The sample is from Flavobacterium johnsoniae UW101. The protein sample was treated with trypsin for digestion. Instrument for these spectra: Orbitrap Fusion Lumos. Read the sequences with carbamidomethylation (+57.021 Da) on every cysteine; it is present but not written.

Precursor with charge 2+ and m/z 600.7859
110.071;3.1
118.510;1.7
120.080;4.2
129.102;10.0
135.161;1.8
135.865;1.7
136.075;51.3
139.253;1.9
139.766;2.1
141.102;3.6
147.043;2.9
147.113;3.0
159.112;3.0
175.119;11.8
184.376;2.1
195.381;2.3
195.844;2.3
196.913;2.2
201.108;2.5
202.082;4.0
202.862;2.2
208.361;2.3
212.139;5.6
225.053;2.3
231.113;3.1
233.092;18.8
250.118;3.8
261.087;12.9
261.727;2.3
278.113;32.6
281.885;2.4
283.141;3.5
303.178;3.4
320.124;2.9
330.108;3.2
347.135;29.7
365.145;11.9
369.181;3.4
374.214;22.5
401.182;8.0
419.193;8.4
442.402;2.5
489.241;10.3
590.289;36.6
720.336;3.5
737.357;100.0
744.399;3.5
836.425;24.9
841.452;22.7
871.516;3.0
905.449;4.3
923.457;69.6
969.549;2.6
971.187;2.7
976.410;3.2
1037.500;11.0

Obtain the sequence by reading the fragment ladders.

Charge 2+ and m/z 600.7859 put the neutral mass of the precursor at 1199.557 Da.

y-ion series, C-terminus onward, starting at 19.018 (water plus a proton):
y1 175.119: +156.101 = R
y2 303.178: +128.059 = Q
y3 374.214: +71.036 = A
y4 489.241: +115.027 = D
y5 590.289: +101.048 = T
y6 737.357: +147.068 = F
y7 836.425: +99.068 = V
y8 923.457: +87.032 = S
y9 1037.500: +114.043 = N
Gap between the last y ion and the whole peptide (MH+): 163.06 = Y

b series, read from the N-terminus, beginning at a proton (1.007):
b2 278.113: +277.106 = a mass that would fit N + Y
b3 365.145: +87.032 = S

Match: YNSVFTDAQR, calculated mass 1199.557 Da.

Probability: 99%
Peaks accounted for:
mz,ion
120.080,immonium F
136.075,immonium Y
175.119,y1
202.082,int. NS
250.118,a2
261.087,b2-NH3
278.113,b2
303.178,y2
347.135,b3-H2O
365.145,b3
369.181,y6++
374.214,y3
489.241,y4
590.289,y5
720.336,y6-NH3
737.357,y6
836.425,y7
905.449,y8-H2O
923.457,y8
1037.500,y9